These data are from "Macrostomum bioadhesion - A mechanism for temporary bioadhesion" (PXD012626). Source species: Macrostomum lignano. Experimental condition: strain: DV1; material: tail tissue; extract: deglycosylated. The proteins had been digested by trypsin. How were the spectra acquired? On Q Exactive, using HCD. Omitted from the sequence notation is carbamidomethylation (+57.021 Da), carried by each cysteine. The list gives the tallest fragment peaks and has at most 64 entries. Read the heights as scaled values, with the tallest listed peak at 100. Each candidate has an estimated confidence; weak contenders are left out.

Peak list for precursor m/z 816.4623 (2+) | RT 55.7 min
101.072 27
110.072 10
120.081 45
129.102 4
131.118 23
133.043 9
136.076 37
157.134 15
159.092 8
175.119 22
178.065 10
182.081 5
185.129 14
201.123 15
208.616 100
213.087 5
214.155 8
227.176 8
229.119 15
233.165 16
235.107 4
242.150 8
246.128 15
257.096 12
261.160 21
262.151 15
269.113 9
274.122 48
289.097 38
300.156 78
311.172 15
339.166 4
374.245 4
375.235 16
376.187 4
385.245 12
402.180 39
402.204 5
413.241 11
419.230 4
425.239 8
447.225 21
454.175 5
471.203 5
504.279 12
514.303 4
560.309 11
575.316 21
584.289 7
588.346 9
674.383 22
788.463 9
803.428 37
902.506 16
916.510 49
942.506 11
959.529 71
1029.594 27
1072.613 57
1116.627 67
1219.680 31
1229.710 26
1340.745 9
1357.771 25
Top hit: LADLFIGNTVNVLSR
Match confidence: very high
Other contenders: n/a
Modifications: none; Molecular formula: C73H122N20O22; Precursor mass error: +3.5 ppm; Matched intensity: 36%; Backbone bonds with an ion: 11 of 14; Stretches of unproven order: L1-A2, T9-V10, N11-V12
Fragment assignments: 175.119 y1 | 262.151 y2 | 375.235 y3 | 588.346 y5 | 788.463 y7 | 902.506 y8 | 959.529 y9 | 1072.613 y10 | 1219.680 y11 | 185.129 b2 | 300.156 b3 | 413.241 b4 | 560.309 b5 | 942.506 y9-NH3 | 157.134 a2 | 385.245 a4 | 374.245 LFI internal | 376.187 DLF internal | 447.225 ADLF internal | 120.081 imm. F